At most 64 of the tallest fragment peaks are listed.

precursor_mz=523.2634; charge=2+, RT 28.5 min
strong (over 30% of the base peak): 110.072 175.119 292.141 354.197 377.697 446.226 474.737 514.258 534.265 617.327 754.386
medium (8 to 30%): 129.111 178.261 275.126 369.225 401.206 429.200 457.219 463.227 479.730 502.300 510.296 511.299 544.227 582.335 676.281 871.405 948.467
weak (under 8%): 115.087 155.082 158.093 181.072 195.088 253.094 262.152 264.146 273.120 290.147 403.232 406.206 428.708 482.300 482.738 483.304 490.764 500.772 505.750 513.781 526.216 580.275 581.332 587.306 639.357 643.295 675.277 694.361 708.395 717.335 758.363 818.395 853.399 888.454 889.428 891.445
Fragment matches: 175.119 -> y1, 290.147 -> y2, 403.232 -> y3, 502.300 -> y4, 617.327 -> y5, 754.386 -> y6, 377.697 -> y6++, 891.445 -> y7, 446.226 -> y7++, 948.467 -> y8, 474.737 -> y8++, 155.082 -> b2, 292.141 -> b3, 429.200 -> b4, 544.227 -> b5, 643.295 -> b6, 871.405 -> b8, 158.093 -> y1-NH3, 273.120 -> y2-NH3, 526.216 -> b5-H2O, 853.399 -> b8-H2O, 264.146 -> a3, 401.206 -> a4, 514.258 -> parent-H2O++, 195.088 -> internal-GH, 253.094 -> internal-HD, 275.126 -> internal-HH, 110.072 -> immonium H
Candidate: PGHHDVLDR (high, 99%)
Modified residues: none
Calculated mass: 1044.5101 Da
Intensity explained: 67%
Bond coverage: 8 of 8
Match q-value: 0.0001
Protein match: 2-deoxyglucose-6-phosphate phosphatase protein (RHE_CH01546, Q2K9Y7)
Location: 2-10
Order not shown by the fragments: none

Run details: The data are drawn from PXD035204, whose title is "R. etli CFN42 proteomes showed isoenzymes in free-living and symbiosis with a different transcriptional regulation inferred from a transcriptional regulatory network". Source species: Rhizobium etli CFN 42. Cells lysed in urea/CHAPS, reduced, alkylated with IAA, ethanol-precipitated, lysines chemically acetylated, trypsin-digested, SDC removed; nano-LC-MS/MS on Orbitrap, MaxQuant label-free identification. Experimental condition: strain: CFN42; material: free-living cells; setting: free-living culture; time: 6 h growth; medium: minimal medium with ammonium chloride and succinate. The proteins had been digested by trypsin. The peptide ions were fragmented by HCD; the mass spectrometer was LTQ.